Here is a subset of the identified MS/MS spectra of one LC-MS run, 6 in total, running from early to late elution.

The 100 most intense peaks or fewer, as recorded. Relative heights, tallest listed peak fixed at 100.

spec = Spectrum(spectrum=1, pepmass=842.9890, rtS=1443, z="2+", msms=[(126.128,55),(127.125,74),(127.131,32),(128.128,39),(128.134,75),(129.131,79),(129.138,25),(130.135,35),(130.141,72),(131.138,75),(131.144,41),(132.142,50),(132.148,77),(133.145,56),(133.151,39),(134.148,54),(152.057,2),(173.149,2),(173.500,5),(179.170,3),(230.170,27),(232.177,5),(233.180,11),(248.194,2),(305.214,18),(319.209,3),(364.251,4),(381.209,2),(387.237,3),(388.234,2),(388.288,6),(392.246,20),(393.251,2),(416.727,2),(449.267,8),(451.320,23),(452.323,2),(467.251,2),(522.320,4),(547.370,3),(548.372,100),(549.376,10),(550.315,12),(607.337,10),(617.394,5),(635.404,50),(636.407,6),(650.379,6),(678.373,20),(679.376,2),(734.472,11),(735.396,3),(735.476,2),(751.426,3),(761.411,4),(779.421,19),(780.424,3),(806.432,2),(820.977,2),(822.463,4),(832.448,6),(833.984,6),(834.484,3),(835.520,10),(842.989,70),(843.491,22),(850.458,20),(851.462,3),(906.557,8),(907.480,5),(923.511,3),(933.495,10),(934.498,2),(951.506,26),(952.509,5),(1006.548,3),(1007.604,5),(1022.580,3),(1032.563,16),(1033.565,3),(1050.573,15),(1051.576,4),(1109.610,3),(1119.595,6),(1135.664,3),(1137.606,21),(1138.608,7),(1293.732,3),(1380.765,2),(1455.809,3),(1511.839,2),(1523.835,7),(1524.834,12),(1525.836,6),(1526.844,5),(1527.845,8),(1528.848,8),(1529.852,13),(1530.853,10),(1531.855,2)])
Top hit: (+304.21)-SGTGATATVSPK(+304.21), confident
Bonds covered: 11 of 11 | Protein's organism: Rattus norvegicus | Stretches of unproven order: none
Ion assignments:
- tag reporter, 126.128
- tag reporter, 127.125
- tag reporter, 127.131
- tag reporter, 128.128
- tag reporter, 128.134
- tag reporter, 129.131
- tag reporter, 129.138
- tag reporter, 130.135
- tag reporter, 130.141
- tag reporter, 131.138
- tag reporter, 131.144
- tag reporter, 132.142
- tag reporter, 132.148
- tag reporter, 133.145
- tag reporter, 133.151
- tag reporter, 134.148
- whole tag, 305.214
- a1, 364.251
- b1, 392.246
- b1 isotope, 393.251
- b2, 449.267
- y1, 451.320
- y1 isotope, 452.323
- a3, 522.320
- y2, 548.372
- y2 isotope, 549.376
- b3, 550.315
- b4, 607.337
- y3-H2O, 617.394
- y3, 635.404
- y3 isotope, 636.407
- a5, 650.379
- b5, 678.373
- b5 isotope, 679.376
- y4, 734.472
- y4 isotope, 735.476
- a6, 751.426
- b6-H2O, 761.411
- b6, 779.421
- b6 isotope, 780.424
- a7, 822.463
- b7-H2O, 832.448
- parent-H2O++, 833.984
- parent-H2O++ isotope, 834.484
- y5, 835.520
- parent++, 842.989
- parent++ isotope, 843.491
- b7, 850.458
- b7 isotope, 851.462
- y6, 906.557
- a8, 923.511
- b8-H2O, 933.495
- b8-H2O isotope, 934.498
- b8, 951.506
- b8 isotope, 952.509
- y7, 1007.604
- a9, 1022.580
- b9-H2O, 1032.563
- b9-H2O isotope, 1033.565
- b9, 1050.573
- b9 isotope, 1051.576
- a10, 1109.610
- b10-H2O, 1119.595
- y9, 1135.664
- b10, 1137.606
- b10 isotope, 1138.608
- y11, 1293.732

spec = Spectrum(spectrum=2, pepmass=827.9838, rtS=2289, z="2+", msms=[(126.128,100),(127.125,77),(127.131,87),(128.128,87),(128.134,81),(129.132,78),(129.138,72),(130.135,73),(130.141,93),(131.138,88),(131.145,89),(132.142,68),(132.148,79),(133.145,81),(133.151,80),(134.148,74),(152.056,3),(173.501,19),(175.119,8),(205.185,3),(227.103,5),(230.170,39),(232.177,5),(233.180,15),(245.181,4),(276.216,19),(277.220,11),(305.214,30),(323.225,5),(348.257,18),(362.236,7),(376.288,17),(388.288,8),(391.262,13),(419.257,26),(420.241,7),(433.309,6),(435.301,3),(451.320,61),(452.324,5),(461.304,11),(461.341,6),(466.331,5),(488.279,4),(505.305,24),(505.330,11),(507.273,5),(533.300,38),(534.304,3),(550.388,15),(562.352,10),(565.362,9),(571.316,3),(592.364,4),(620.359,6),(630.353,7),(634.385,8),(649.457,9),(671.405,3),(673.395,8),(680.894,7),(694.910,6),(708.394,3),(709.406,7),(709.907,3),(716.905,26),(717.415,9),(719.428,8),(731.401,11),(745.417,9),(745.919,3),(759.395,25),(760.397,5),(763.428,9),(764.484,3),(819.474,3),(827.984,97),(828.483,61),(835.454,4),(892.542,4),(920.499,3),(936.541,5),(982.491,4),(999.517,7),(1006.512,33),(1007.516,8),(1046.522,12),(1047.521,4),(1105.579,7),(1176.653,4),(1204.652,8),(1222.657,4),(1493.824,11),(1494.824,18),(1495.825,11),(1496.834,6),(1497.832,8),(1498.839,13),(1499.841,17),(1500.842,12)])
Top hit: (+304.21)-DSIVSNANVK(+304.21), confident
Bonds covered: 7 of 9 | Stretches of unproven order: S5-N6, A7-N8
Ion assignments:
- tag reporter, 126.128
- tag reporter, 127.125
- tag reporter, 127.131
- tag reporter, 128.128
- tag reporter, 128.134
- tag reporter, 129.132
- tag reporter, 129.138
- tag reporter, 130.135
- tag reporter, 130.141
- tag reporter, 131.138
- tag reporter, 131.145
- tag reporter, 132.142
- tag reporter, 132.148
- tag reporter, 133.145
- tag reporter, 133.151
- tag reporter, 134.148
- whole tag, 305.214
- b1, 420.241
- y1-H2O, 433.309
- y1, 451.320
- y1 isotope, 452.324
- b2, 507.273
- y2, 550.388
- a3, 592.364
- b3, 620.359
- b4, 719.428
- parent-NH3++, 819.474
- parent++, 827.984
- parent++ isotope, 828.483
- b6, 920.499
- y6, 936.541
- b8, 1105.579
- a9, 1176.653
- b9, 1204.652

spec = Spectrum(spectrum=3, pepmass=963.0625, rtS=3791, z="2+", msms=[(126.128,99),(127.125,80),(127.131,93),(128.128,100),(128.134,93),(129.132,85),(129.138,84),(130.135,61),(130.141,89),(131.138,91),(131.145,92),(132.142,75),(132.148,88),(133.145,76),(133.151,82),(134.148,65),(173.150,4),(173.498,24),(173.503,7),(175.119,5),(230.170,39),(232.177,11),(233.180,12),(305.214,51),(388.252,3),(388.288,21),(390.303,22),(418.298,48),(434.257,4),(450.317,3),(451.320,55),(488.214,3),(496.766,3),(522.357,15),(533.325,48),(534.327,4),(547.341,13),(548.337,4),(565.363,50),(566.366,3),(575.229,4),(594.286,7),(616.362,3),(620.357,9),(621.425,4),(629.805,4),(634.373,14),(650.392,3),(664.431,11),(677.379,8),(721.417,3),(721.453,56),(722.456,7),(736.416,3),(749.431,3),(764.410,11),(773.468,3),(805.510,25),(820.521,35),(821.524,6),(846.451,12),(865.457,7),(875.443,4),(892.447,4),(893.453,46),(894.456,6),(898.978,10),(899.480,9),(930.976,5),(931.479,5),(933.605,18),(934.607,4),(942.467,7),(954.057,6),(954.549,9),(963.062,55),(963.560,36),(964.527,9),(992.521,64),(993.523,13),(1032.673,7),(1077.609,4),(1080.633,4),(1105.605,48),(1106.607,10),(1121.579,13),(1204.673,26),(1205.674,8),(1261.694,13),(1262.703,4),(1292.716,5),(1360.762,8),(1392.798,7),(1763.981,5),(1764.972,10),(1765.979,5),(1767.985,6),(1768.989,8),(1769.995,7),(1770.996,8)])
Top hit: (+304.21)-IDSGSEVIVGVNK(+304.21), confident
Bonds covered: 12 of 12 | Protein's organism: Rattus norvegicus | Stretches of unproven order: none
Ion assignments:
- tag reporter, 126.128
- tag reporter, 127.125
- tag reporter, 127.131
- tag reporter, 128.128
- tag reporter, 128.134
- tag reporter, 129.132
- tag reporter, 129.138
- tag reporter, 130.135
- tag reporter, 130.141
- tag reporter, 131.138
- tag reporter, 131.145
- tag reporter, 132.142
- tag reporter, 132.148
- tag reporter, 133.145
- tag reporter, 133.151
- tag reporter, 134.148
- whole tag, 305.214
- a1, 390.303
- b1, 418.298
- y1, 451.320
- b2, 533.325
- b2 isotope, 534.327
- y2-NH3, 548.337
- y2, 565.363
- y2 isotope, 566.366
- y9-NH3++, 616.362
- b3, 620.357
- y3, 664.431
- b4, 677.379
- y4, 721.453
- y4 isotope, 722.456
- a5, 736.416
- b5, 764.410
- y5, 820.521
- y5 isotope, 821.524
- a6, 865.457
- b6-H2O, 875.443
- b6, 893.453
- b6 isotope, 894.456
- y6, 933.605
- y6 isotope, 934.607
- parent-H2O++, 954.057
- parent-NH3++, 954.549
- parent++, 963.062
- parent++ isotope, 963.560
- a7, 964.527
- b7, 992.521
- b7 isotope, 993.523
- y7, 1032.673
- a8, 1077.609
- b8, 1105.605
- b8 isotope, 1106.607
- b9, 1204.673
- b9 isotope, 1205.674
- b10, 1261.694
- b10 isotope, 1262.703
- b11, 1360.762
- y11, 1392.798

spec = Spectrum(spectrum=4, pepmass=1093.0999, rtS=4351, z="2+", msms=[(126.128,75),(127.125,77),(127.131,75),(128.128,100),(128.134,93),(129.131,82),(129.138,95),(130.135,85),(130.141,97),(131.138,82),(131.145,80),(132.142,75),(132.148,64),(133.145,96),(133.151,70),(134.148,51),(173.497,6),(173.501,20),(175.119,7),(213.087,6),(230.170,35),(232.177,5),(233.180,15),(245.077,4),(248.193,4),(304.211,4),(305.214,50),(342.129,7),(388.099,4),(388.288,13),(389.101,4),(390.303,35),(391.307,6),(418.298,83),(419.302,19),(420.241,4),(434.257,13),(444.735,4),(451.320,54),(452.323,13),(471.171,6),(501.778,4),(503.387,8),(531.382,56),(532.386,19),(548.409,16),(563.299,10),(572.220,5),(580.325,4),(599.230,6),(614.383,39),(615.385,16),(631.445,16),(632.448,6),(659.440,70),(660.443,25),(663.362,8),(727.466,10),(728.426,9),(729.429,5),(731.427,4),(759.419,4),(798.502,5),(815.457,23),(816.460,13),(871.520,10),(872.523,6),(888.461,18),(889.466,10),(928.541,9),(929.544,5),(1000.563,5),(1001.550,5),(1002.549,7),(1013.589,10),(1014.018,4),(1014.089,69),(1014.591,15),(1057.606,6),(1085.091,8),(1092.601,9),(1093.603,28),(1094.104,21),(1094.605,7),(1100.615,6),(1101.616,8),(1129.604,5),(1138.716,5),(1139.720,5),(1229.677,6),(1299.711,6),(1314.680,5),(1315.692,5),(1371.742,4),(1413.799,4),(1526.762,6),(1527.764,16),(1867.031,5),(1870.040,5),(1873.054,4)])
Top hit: (+304.21)-LLQPDEEQLSNYK(+304.21), confident
Bonds covered: 11 of 12 | Protein's organism: Rattus norvegicus | Stretches of unproven order: P4-D5
Ion assignments:
- tag reporter, 126.128
- tag reporter, 127.125
- tag reporter, 127.131
- tag reporter, 128.128
- tag reporter, 128.134
- tag reporter, 129.131
- tag reporter, 129.138
- tag reporter, 130.135
- tag reporter, 130.141
- tag reporter, 131.138
- tag reporter, 131.145
- tag reporter, 132.142
- tag reporter, 132.148
- tag reporter, 133.145
- tag reporter, 133.151
- tag reporter, 134.148
- internal PD, 213.087
- internal DE, 245.077
- whole tag, 305.214
- internal PDE, 342.129
- a1, 390.303
- a1 isotope, 391.307
- b1, 418.298
- b1 isotope, 419.302
- y1, 451.320
- y1 isotope, 452.323
- internal PDEE, 471.171
- a2, 503.387
- b2, 531.382
- b2 isotope, 532.386
- internal PDEEQ, 599.230
- y2, 614.383
- y2 isotope, 615.385
- a3, 631.445
- a3 isotope, 632.448
- b3, 659.440
- b3 isotope, 660.443
- y3, 728.426
- y3 isotope, 729.429
- y4, 815.457
- y4 isotope, 816.460
- b5, 871.520
- b5 isotope, 872.523
- y5, 928.541
- y5 isotope, 929.544
- b6, 1000.563
- a7, 1101.616
- b7, 1129.604
- y8, 1314.680
- y8 isotope, 1315.692
- y10, 1526.762

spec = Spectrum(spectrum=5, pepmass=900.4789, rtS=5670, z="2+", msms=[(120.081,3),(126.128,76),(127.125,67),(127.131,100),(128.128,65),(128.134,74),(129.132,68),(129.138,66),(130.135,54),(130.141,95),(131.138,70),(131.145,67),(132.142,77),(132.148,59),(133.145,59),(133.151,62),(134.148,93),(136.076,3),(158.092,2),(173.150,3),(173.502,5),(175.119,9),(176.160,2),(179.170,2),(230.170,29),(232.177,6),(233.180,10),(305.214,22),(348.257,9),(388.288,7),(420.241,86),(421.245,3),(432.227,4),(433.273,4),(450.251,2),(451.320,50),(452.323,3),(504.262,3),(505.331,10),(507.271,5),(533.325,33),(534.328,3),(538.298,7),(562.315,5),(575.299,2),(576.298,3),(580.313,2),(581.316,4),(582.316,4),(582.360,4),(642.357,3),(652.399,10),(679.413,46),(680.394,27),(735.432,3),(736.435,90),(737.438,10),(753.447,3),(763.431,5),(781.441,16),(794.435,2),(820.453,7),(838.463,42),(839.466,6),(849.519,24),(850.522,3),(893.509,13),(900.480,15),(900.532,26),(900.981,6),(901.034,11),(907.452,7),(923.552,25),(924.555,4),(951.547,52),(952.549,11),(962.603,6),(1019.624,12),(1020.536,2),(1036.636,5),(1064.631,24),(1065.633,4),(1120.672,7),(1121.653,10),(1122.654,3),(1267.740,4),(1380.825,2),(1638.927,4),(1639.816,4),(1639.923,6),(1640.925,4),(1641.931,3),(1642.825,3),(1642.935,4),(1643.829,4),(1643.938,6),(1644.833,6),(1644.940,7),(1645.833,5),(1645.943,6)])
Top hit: (+304.21)-QEMVDIIETVYR, fairly confident
Bonds covered: 6 of 11 | Protein's organism: Rattus norvegicus | Stretches of unproven order: M3-D5, I7-E8, T9-Y11
Ion assignments:
- tag reporter, 126.128
- tag reporter, 127.125
- tag reporter, 127.131
- tag reporter, 128.128
- tag reporter, 128.134
- tag reporter, 129.132
- tag reporter, 129.138
- tag reporter, 130.135
- tag reporter, 130.141
- tag reporter, 131.138
- tag reporter, 131.145
- tag reporter, 132.142
- tag reporter, 132.148
- tag reporter, 133.145
- tag reporter, 133.151
- tag reporter, 134.148
- imm Y, 136.076
- y1-NH3, 158.092
- y1, 175.119
- whole tag, 305.214
- b1, 433.273
- y4, 538.298
- b2, 562.315
- y7, 893.509
- parent++, 900.480
- parent++ isotope, 900.981
- b5, 907.452
- b6, 1020.536
Likely co-fragmented peptide: (+304.21)-DIFTGLIGPMK(+304.21) (2+, m/z 900.53): y1 451.320, b2 533.325, y2 582.360, y3 679.413, b3 680.394, y4 736.435, b4 781.441, b5 838.463, y5 849.519, b6 951.547, y6 962.603, y7 1019.624, b7 1064.631, y8 1120.672, b8 1121.653, y9 1267.740, y10 1380.825

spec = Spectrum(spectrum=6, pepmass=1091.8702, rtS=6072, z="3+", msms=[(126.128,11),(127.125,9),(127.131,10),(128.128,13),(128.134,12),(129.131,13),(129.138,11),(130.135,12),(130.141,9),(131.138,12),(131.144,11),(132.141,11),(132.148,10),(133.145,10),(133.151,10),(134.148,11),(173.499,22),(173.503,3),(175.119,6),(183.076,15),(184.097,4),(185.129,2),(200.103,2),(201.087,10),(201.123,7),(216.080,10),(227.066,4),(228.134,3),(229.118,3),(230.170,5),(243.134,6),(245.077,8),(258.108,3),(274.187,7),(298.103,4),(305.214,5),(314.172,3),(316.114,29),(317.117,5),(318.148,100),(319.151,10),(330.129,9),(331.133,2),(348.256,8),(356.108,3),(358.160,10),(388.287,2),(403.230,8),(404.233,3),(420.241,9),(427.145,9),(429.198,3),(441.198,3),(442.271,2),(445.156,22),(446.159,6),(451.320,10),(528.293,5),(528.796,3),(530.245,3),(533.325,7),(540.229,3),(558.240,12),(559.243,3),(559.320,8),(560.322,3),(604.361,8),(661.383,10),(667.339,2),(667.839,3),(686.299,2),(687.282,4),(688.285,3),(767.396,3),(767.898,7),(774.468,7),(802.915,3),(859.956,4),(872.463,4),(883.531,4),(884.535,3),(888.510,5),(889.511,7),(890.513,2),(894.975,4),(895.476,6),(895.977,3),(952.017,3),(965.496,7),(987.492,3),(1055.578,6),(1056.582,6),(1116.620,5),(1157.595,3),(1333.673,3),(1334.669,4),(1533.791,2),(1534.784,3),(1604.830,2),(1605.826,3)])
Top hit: (+42.01)-SAEDLEAQEDELLALASIYDGDEFRK(+304.21), confident
Bonds covered: 12 of 25 | Protein's organism: Rattus norvegicus | Stretches of unproven order: S1-A2, A7-L13, A14-L15, S17-I18, Y19-D20, G21-D22, E23-R25
Ion assignments:
- tag reporter, 126.128
- tag reporter, 127.125
- tag reporter, 127.131
- tag reporter, 128.128
- tag reporter, 128.134
- tag reporter, 129.131
- tag reporter, 129.138
- tag reporter, 130.135
- tag reporter, 130.141
- tag reporter, 131.138
- tag reporter, 131.144
- tag reporter, 132.141
- tag reporter, 132.148
- tag reporter, 133.145
- tag reporter, 133.151
- tag reporter, 134.148
- b2-H2O, 183.076
- b2, 201.087
- internal AED-H2O, 298.103
- whole tag, 305.214
- internal LEA, 314.172
- internal AED, 316.114
- internal AED isotope, 317.117
- b3, 330.129
- b3 isotope, 331.133
- internal EDL, 358.160
- b4-H2O, 427.145
- internal AEDL, 429.198
- y4++, 442.271
- b4, 445.156
- b4 isotope, 446.159
- y1, 451.320
- y6++, 528.293
- y6++ isotope, 528.796
- a5, 530.245
- b5-H2O, 540.229
- b5, 558.240
- b5 isotope, 559.243
- y8++, 667.339
- y8++ isotope, 667.839
- b6, 687.282
- b6 isotope, 688.285
- y10++, 767.396
- y11++, 802.915
- y4, 883.531
- y4 isotope, 884.535
- y13++, 894.975
- y13++ isotope, 895.476
- y13++ 2nd isotope, 895.977
- y6, 1055.578
- y6 isotope, 1056.582
- y8, 1333.673
- y8 isotope, 1334.669
- y10, 1533.791
- y10 isotope, 1534.784
- y11, 1604.830
- y11 isotope, 1605.826

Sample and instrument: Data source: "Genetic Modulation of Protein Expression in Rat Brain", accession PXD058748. The sample under study is from Rattus norvegicus. Experimental condition: material: whole brain. Proteolysis was carried out with trypsin. Data were collected with HCD fragmentation on Orbitrap Fusion.